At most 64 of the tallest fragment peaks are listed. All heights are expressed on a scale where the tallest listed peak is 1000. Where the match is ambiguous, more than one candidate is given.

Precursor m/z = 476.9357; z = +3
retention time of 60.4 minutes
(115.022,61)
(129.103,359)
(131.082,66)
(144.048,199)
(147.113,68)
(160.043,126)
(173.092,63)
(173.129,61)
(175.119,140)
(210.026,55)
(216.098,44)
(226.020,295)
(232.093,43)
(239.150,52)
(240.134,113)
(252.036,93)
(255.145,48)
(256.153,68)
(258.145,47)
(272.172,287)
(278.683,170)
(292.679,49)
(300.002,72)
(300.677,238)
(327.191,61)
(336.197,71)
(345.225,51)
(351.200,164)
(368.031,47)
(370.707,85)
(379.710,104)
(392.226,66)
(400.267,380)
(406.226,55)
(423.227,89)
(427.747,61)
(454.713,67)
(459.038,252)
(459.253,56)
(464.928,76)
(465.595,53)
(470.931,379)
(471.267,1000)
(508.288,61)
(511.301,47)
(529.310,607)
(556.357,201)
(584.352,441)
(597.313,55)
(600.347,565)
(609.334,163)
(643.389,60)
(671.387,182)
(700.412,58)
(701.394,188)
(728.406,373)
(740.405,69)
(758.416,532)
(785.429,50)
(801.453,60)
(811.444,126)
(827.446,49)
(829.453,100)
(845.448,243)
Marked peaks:
ion	m/z
y1 +R	175.119
y2 +P	272.172
y3 +K	400.267
y4 +E	529.310
y5 +A	600.347
y5^2	300.677
y6 +T	701.394
y6^2	351.200
y7 +G	758.416
y7^2	379.710
y8 +S	845.448
y8^2	423.227
b4	471.267
b5 +L	584.352
b5^2	292.679
b6 +S	671.387
b6^2	336.197
b7 +G	728.406
b8 +T	829.453
y2-NH3	255.145
y4-H2O	511.301
y4-H2O^2	256.153
y7-H2O	740.405
y7-H2O^2	370.707
b2-NH3	239.150
b6-H2O^2	327.191
b8-H2O	811.444
b8-H2O^2	406.226
a5	556.357
a6	643.389
a7	700.412
a8	801.453
p-H2O^3	470.931
TA internal	173.092
TN internal	216.098
EK-H2O internal	240.134
EK internal	258.145
Best hit: VRTNLSGTAEKPR
Posterior probability: 0.99
Close rivals: none close
Mods: none; Chemical formula: C59H105N21O20; Monoisotopic mass: 1427.7845 Da; From protein: Large ribosomal subunit protein uL18 (rplR, Q99S37); Position in protein: 18-30; Protein's organism: Staphylococcus aureus; Stretches of unproven order: V1-N4

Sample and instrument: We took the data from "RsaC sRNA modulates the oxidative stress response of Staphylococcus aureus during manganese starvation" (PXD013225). The biological material was derived from Staphylococcus aureus. Sample conditions: material: cytoplasmic proteins; method: label-free nanoLC-MS/MS. Proteins were digested with trypsin.